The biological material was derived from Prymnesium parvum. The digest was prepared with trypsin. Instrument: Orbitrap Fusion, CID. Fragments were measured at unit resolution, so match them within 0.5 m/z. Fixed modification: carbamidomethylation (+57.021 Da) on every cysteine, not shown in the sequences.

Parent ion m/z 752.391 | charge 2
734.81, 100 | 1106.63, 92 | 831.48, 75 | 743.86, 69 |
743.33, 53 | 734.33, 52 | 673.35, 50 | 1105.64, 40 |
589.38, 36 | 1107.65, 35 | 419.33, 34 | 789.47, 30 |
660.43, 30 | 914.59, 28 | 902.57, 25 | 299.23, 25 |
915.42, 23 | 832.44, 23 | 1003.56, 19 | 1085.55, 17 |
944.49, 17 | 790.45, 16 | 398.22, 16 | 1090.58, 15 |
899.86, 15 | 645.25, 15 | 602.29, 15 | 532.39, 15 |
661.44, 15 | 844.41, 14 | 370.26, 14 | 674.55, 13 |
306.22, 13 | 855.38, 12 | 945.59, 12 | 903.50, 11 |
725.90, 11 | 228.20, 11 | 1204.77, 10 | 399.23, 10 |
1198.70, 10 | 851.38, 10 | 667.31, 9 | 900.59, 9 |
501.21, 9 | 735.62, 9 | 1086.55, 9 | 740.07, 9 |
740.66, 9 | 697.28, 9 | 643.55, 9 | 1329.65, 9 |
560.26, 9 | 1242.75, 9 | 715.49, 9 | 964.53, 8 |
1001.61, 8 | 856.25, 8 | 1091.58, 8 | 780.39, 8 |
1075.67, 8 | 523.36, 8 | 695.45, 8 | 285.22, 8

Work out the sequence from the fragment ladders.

Charge 2+ and m/z 752.391 put the neutral mass of the precursor at 1502.767 Da.

y ladder, read from the C-terminal end, beginning with water plus a proton (19.018):
y2 306.22: +287.20 = possibly M + R, or T + W (order not shown)
y3 419.33: +113.11 = L/I
y4 532.39: +113.06 = L/I
y5 589.38: +56.99 = G
y6 660.43: +71.05 = A
y7 789.47: +129.04 = E
y8 902.57: +113.10 = L/I
y9 1003.56: +100.99 = T
y10 1090.58: +87.02 = S
y11 1204.77: +114.19 = N
Gap between the last y ion and the whole peptide (MH+): 299.00 = possibly L/I + W (order not shown)

b ions: N-terminus first, starting mass one proton (1.007):
b? 501.21: +500.20 = a gap that this step does not resolve
b? 602.29: +101.08 = T
b? 844.41: +242.12 = possibly E + L/I, or K/Q + N (order not shown)
b? 1085.55: +241.14 = possibly K/Q + L/I (order not shown)
b? 1198.70: +113.15 = L/I
b? 1329.65: +130.95 = M
From the final b ion to the full peptide (MH+, water subtracted): 156.11 = R

These singly charged ions give only part of the sequence: (299.00 Da)NSTLEAGLLMR. I and L are not distinguished.

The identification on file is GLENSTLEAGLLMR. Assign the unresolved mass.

The gap of 299.00 is GLE, calculated 299.148.
Its calculated mass is 1502.776 Da, and the precursor gives 1502.767.

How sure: very strong, 99%
Fragment assignments: [(743.86, "p-H2O(2+)"), (589.38, "y5"), (419.33, "y3"), (789.47, "y7"), (660.43, "y6"), (902.57, "y8"), (1003.56, "y9"), (1085.55, "b11"), (944.49, "a10"), (790.45, "y7 13C"), (1090.58, "y10"), (602.29, "b6"), (532.39, "y4"), (661.44, "y6 13C"), (844.41, "b8"), (306.22, "y2"), (903.50, "y8 13C"), (1204.77, "y11"), (1198.70, "b12"), (667.31, "y12(2+)"), (501.21, "b5"), (1086.55, "b11 13C"), (697.28, "b7-H2O"), (1329.65, "b13"), (1091.58, "y10 13C")]